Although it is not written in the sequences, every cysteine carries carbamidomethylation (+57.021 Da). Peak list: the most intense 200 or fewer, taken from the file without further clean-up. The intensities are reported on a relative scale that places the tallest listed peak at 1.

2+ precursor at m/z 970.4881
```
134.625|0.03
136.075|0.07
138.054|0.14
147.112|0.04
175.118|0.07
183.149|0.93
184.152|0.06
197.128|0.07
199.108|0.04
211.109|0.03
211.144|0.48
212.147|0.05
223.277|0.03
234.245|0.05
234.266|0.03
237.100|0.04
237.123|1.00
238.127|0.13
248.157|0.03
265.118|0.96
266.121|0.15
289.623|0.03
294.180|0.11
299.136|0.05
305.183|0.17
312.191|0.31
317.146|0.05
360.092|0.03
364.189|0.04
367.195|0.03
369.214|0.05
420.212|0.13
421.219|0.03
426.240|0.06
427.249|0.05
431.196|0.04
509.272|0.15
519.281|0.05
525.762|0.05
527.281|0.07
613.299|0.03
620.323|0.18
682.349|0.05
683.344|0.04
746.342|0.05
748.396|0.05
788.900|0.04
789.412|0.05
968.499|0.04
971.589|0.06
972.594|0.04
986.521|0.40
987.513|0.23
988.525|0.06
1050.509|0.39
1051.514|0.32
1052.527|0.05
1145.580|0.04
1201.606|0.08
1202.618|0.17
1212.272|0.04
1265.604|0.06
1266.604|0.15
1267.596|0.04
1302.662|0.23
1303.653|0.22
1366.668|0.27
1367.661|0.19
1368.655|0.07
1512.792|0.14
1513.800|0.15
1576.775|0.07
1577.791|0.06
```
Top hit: TYVPITGGTPSM[Oxidation]VTVDGTK (prob. 0.99)
PTMs: oxidation on M12 | Calculated monoisotopic mass: 1938.9608 Da | Error: +0.4 ppm | Share of listed intensity explained: 78% | Backbone bonds with an ion: 12 of 18 | Protein: Tenascin (TNC, P24821) | Residues: 1743-1761 | Protein's organism: Homo sapiens
Fragment assignments: 136.08 Imm-Y; 147.11 y1; 183.15 PI-CO internal; 184.15 PI-CO internal M+1; 197.13 VP internal; 199.11 TP internal; 211.14 PI internal; 212.15 PI internal M+1; 237.12 a2; 238.13 a2 M+1; 248.16 y2; 265.12 b2; 266.12 b2 M+1; 294.18 PIT-H2O internal; 305.18 y3; 312.19 PIT internal; 317.15 TGGT internal; 364.19 b3; 369.21 PITG internal; 420.21 y4; 421.22 y4 M+1; 431.20 PSM[Oxidation]V internal; 519.28 y5; 525.76 y10(2+); 527.28 PITGGT internal; 620.32 y6; 788.90 y16(2+); 789.41 b8; 986.52 y10-CH4SO; 1050.51 y10; 1051.51 y10 M+1; 1201.61 y13-CH4SO; 1265.60 y13; 1302.66 b13-H2O; 1366.67 y14; 1367.66 y14 M+1; 1368.66 y14 M+2; 1512.79 y16-CH4SO; 1513.80 y16-CH4SO M+1; 1576.78 y16; 1577.79 y16 M+1

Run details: Derived from Homo sapiens. Recorded for this sample: material: lung tissue; clinical group: lung squamous cell carcinoma tumor; method: label-free LC-MS/MS, Q Exactive, basic reversed-phase fractionation; fraction: bRPLC fraction 09. Note that fragmentation was by HCD.